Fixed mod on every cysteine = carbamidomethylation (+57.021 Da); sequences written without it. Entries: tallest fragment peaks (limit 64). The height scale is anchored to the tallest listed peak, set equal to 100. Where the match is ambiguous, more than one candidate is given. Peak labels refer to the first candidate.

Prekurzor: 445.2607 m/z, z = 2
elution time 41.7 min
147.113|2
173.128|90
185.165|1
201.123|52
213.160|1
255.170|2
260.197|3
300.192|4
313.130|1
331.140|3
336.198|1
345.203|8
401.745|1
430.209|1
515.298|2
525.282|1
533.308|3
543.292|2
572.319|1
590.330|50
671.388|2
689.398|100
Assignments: [(147.113, "y_1 +K"), (260.197, "y_2 +L"), (533.308, "y_4 +SW"), (590.330, "y_5 +G"), (689.398, "y_6 +V"), (345.203, "y_6^2"), (401.745, "y_7^2 +L"), (201.123, "b_2 +SL"), (300.192, "b_3 +V"), (515.298, "y_4-H2O"), (572.319, "y_5-H2O"), (671.388, "y_6-H2O"), (336.198, "y_6-H2O^2"), (173.128, "a_2"), (185.165, "int LV-CO"), (213.160, "int LV"), (313.130, "int GSW-H2O"), (331.140, "int GSW"), (430.209, "int VGSW")]
Match: SLVGSWLK (very high, 99%)
Elemental formula: C42H68N10O11; Precursor error: -0.1 ppm; Share of listed intensity explained: 98%; Backbone bonds with an ion: 6 of 7; Order not shown by the fragments: S5-W6

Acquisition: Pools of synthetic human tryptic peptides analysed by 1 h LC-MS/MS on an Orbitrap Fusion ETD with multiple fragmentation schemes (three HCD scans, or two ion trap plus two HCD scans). Sample conditions: run type: standard. Spectra were acquired by HCD fragmentation. These are synthetic peptides, not a digest.